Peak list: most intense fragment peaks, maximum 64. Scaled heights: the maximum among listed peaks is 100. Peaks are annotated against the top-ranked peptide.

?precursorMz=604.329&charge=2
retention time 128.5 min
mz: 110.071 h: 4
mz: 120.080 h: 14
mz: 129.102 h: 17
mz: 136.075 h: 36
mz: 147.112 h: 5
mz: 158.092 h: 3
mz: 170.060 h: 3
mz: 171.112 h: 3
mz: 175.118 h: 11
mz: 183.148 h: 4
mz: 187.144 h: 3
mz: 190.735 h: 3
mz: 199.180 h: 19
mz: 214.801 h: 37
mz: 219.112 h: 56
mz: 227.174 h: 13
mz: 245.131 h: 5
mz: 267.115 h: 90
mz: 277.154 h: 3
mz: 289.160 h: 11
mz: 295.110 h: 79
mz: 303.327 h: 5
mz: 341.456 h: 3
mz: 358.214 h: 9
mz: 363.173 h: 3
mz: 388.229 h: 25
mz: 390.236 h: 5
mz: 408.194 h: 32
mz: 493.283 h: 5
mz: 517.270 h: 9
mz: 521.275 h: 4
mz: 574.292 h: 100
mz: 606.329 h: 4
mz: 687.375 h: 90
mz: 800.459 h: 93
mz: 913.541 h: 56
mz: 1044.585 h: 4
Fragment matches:
y1	175.12
y3	289.16
y4	388.23
y5	517.27
y6	574.29
y7	687.38
y8	800.46
y9	913.54
y10	1044.59
b2	295.11
b3	408.19
b4	521.28
y1-17	158.09
a2	267.12
a4	493.28
int. LG	171.11
int. IL-28	199.18
int. IL	227.17
int. MI	245.13
int. MIL	358.21
imm(Y)	136.08
Candidate: YMILLGEVGGR [99%]
Formula: C54H90N14O15S
Cleavages seen: 9 of 10
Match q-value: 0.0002
From protein: ATP-citrate synthase (ATP-citrate (Pro-S-)-lyase) (NAMH_0714, B9L917)
Residues: 225-235
Observed mass: 1206.643 Da

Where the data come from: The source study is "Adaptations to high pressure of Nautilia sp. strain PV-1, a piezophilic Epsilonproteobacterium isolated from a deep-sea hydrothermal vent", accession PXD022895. This sample is of Nautilia sp. PV-1 origin. Sample details: strain: PV-1; material: cells; genome: NZ_CP026530. Proteolysis: trypsin. Mass spectrometer: Q Exactive HF.